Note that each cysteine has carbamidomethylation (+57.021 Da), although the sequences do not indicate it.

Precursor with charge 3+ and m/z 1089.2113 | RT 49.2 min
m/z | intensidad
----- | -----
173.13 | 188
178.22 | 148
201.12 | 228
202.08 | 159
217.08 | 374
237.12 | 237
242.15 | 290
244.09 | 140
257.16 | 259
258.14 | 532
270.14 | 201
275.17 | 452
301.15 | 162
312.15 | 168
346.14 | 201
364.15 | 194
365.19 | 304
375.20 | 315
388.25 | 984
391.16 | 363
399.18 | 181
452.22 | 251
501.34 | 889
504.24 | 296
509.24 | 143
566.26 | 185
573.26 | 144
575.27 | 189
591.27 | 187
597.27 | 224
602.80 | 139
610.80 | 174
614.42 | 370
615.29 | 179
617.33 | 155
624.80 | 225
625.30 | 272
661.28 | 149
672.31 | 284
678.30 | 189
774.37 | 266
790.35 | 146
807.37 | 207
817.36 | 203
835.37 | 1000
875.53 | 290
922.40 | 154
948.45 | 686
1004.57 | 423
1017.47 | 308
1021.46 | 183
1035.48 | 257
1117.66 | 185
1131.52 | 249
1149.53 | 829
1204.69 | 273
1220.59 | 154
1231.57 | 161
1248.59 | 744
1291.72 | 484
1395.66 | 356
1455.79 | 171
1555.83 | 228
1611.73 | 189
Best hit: LNHSYGYLSNVFSEVTYSSIENFIILQK
Confidence in the match: very strong
Modifications: none; Elemental formula: C151H225N35O46; Calculated monoisotopic mass: 3264.6343 Da; Matched intensity: 83%; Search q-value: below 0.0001; Residues whose order the peaks leave open: L1-H3, S13-E14, T16-Y17, N22-F23, Q27-K28
Explained peaks:
  173.13 internal LS-CO
  201.12 internal LS
  202.08 internal SN
  217.08 internal SE
  242.15 internal LQ
  244.09 internal EN
  257.16 y2-H2O
  258.14 y2-NH3
  275.17 y2
  301.15 internal SNV
  346.14 internal FSE-H2O
  364.15 internal FSE
  365.19 b3
  375.20 internal NFI
  388.25 y3
  391.16 internal ENF
  452.22 b4
  501.34 y4
  504.24 internal IENF
  509.24 b9-H2O^2+
  566.26 b10-H2O^2+
  575.27 b10^2+
  597.27 b5-H2O
  614.42 y5
  615.29 b5
  624.80 b11^2+
  625.30 b11^2+ 13C
  672.31 b6
  807.37 a7
  817.36 b7-H2O
  835.37 b7
  875.53 y7
  948.45 b8
  1004.57 y8
  1017.47 b9-H2O
  1035.48 b9
  1117.66 y9
  1131.52 b10-H2O
  1149.53 b10
  1204.69 y10
  1231.57 b11-NH3
  1248.59 b11
  1291.72 y11
  1395.66 b12
  1555.83 y13
  1611.73 b14

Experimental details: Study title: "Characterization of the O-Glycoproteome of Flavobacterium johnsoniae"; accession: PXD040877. The sample originates from Flavobacterium johnsoniae UW101. Sample details: strain: UW101; material: soluble fraction; extract: SDS-PAGE gel bands, trypsin digest. For digestion, trypsin was used. The instrument in this experiment was Orbitrap Fusion Lumos.